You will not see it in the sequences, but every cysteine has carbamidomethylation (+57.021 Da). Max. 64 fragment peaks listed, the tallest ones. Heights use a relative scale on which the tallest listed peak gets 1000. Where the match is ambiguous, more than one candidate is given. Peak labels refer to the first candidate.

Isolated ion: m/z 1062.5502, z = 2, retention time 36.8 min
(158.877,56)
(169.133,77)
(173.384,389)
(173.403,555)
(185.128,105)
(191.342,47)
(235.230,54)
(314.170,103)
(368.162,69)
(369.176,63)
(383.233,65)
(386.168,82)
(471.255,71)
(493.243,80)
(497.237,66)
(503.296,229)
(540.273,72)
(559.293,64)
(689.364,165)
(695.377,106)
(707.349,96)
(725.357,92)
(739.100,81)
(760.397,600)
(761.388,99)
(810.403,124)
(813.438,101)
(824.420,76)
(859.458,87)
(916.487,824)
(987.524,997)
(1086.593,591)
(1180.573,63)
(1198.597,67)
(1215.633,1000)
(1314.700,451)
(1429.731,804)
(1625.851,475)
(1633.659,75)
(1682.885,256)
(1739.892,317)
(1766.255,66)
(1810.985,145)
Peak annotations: 503.296 y(5) | 689.364 y(7) | 760.397 y(8) | 859.458 y(9) | 916.487 y(10) | 987.524 y(11) | 1086.593 y(12) | 1215.633 y(13) | 1314.700 y(14) | 1429.731 y(15) | 1625.851 y(17) | 813.438 y(17)++ | 1682.885 y(18) | 1739.892 y(19) | 185.128 b(2) | 314.170 b(3) | 695.377 b(8) | 810.403 b(9) | 1198.597 y(13)-NH3 | 369.176 GPVD internal
First choice: AIEAGGPVDVEVAGVAADSLGAR [99%]
Modified residues: none
Chemical formula: C90H150N26O33
Calculated mass: 2123.0859 Da
Error: -0.0 ppm
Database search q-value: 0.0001
Neutral mass: 2123.086 Da
Order taken from the database: A1-I2, P7-V8, A17-D18, S19-R23

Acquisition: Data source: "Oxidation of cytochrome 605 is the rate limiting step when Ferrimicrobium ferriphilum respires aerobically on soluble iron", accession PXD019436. Source organism: Ferrimicrobium acidiphilum DSM 19497. Sample conditions: run type: fraction series; strain: DSM 19497; material: cells; fraction: basic reverse phase fraction 08. The peptides come from proteins digested with trypsin. Instrument: Orbitrap Fusion (fragmentation by HCD).